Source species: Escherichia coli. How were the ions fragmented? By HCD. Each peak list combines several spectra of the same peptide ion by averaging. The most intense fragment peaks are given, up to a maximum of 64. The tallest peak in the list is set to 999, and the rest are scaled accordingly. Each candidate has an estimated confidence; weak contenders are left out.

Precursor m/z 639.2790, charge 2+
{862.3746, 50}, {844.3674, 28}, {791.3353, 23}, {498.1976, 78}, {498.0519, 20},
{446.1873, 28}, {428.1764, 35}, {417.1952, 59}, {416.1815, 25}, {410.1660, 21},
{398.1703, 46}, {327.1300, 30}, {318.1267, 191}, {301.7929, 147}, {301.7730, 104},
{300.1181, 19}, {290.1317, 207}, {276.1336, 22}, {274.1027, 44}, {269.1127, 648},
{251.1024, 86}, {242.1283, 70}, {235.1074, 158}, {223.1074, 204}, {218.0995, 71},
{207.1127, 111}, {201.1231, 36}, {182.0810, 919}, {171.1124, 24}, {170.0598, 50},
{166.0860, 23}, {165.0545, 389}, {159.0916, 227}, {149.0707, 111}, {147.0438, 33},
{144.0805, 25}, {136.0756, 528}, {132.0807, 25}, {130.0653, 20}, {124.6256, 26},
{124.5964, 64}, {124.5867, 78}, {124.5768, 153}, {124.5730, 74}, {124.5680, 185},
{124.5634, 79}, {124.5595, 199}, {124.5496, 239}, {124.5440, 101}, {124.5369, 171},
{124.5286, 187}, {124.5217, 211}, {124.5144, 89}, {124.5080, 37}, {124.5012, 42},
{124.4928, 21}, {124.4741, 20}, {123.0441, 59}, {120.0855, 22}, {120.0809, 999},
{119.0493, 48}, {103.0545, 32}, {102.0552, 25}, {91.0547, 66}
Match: WMVTSEGAFSY
ID confidence: 99%
Formula: C59H80N12O18S; Theoretical neutral mass: 1276.5434 Da; Explained intensity: 55%; Bonds covered: 6 of 10
Fragment annotation:
{862.3746, 50} "b8", {844.3674, 28} "b8-H2O", {791.3353, 23} "b7", {498.1976, 78} "n/a", {498.0519, 20} "n/a",
{446.1873, 28} "n/a", {428.1764, 35} "n/a", {417.1952, 59} "b3", {416.1815, 25} "y3", {410.1660, 21} "n/a",
{398.1703, 46} "y3-H2O", {327.1300, 30} "n/a", {318.1267, 191} "b2", {301.7929, 147} "n/a", {301.7730, 104} "n/a",
{300.1181, 19} "b2-H2O", {290.1317, 207} "a2", {276.1336, 22} "int(GAF)", {274.1027, 44} "int(SEG)", {269.1127, 648} "y2",
{251.1024, 86} "y2-H2O", {242.1283, 70} "n/a", {235.1074, 158} "int(FS)", {223.1074, 204} "n/a", {218.0995, 71} "n/a",
{207.1127, 111} "int(FS-CO)", {201.1231, 36} "int(VT)", {182.0810, 919} "y1", {171.1124, 24} "n/a", {170.0598, 50} "n/a",
{166.0860, 23} "n/a", {165.0545, 389} "n/a", {159.0916, 227} "immonium W", {149.0707, 111} "n/a", {147.0438, 33} "n/a",
{144.0805, 25} "n/a", {136.0756, 528} "immonium Y", {132.0807, 25} "n/a", {130.0653, 20} "n/a", {124.6256, 26} "n/a",
{124.5964, 64} "n/a", {124.5867, 78} "n/a", {124.5768, 153} "n/a", {124.5730, 74} "n/a", {124.5680, 185} "n/a",
{124.5634, 79} "n/a", {124.5595, 199} "n/a", {124.5496, 239} "n/a", {124.5440, 101} "n/a", {124.5369, 171} "n/a",
{124.5286, 187} "n/a", {124.5217, 211} "n/a", {124.5144, 89} "n/a", {124.5080, 37} "n/a", {124.5012, 42} "n/a",
{124.4928, 21} "n/a", {124.4741, 20} "n/a", {123.0441, 59} "n/a", {120.0855, 22} "n/a", {120.0809, 999} "immonium F",
{119.0493, 48} "n/a", {103.0545, 32} "n/a", {102.0552, 25} "immonium E", {91.0547, 66} "n/a"